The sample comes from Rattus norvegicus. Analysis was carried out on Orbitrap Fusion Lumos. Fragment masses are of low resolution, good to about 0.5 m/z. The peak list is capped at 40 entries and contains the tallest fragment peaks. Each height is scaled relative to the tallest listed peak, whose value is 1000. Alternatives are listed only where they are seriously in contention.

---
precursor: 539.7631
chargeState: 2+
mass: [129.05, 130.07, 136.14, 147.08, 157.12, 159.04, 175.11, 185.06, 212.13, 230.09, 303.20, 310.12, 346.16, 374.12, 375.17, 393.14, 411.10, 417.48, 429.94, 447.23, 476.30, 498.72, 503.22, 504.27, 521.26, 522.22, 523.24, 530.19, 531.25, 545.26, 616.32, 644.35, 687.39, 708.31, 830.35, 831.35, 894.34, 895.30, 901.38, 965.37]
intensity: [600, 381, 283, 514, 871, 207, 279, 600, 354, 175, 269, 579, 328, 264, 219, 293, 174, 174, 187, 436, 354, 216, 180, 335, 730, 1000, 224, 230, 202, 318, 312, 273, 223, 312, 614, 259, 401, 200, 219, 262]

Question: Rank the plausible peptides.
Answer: LAGENM(ox)TGAAK
Confidence: 99%
Other candidates: none close

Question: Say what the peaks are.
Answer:
  147.08 y1
  346.16 y4
  447.23 y5
  708.31 y7
  894.34 y9
  965.37 y10
  185.06 b2
  129.05 y1-H2O
  157.12 a2
  895.30 y9 iso1